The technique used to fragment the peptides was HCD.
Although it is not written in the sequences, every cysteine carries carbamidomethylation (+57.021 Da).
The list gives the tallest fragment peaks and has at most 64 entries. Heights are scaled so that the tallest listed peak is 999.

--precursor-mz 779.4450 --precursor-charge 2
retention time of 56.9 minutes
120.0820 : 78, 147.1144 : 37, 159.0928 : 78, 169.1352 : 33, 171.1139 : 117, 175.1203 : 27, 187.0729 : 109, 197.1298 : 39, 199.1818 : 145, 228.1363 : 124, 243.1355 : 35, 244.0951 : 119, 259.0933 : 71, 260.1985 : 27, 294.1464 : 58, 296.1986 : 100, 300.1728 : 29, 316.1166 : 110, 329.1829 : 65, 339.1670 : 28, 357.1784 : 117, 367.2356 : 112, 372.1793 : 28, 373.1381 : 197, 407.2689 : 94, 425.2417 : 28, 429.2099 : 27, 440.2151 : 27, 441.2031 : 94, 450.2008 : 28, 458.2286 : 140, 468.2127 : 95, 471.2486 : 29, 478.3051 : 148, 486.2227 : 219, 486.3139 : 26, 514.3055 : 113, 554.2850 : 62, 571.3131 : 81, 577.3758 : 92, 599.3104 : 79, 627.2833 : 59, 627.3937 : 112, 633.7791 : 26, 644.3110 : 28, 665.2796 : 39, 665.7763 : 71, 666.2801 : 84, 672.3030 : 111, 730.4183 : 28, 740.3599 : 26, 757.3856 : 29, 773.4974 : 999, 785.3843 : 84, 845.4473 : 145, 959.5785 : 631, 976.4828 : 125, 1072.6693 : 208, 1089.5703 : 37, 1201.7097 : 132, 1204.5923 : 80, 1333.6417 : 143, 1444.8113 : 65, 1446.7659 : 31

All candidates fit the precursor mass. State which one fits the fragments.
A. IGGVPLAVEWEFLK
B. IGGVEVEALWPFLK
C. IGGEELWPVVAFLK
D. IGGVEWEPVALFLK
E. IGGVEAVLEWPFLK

Answer: C
Match counts for b and y ions: 6 for A, 6 for B, 16 for C, 6 for D and 6 for E.

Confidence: secure, 99%
Interpreted peaks: 773.4974 (y7+) | 959.5785 (y8+) | 486.2227 (b5+) | 1072.6693 (y9+) | 373.1381 (int GGEE) | 478.3051 (y4+) | 458.2286 (a5+) | 1201.7097 (y10+) | 228.1363 (b3+) | 244.0951 (int GGE) | 171.1139 (b2+) | 357.1784 (b4+) | 514.3055 (int PVVAF) | 627.3937 (int PVVAFL) | 367.2356 (int PVVA) | 316.1166 (int GEE) | 187.0729 (int GE) | 296.1986 (int PVV) | 468.2127 (b5-H2O+) | 407.2689 (y3+) | 577.3758 (y5+) | 785.3843 (b7+) | 571.3131 (a6+) | 599.3104 (b6+) | 120.0820 (imm F) | 159.0928 (imm W) | 259.0933 (int EE) | 1444.8113 (y13+) | 329.1829 (a4+) | 197.1298 (int PV) | 147.1144 (y1+) | 243.1355 (int EL) | 169.1352 (int PV-CO) | 300.1728 (int LW) | 372.1793 (int EEL) | 339.1670 (b4-H2O+) | 260.1985 (y2+)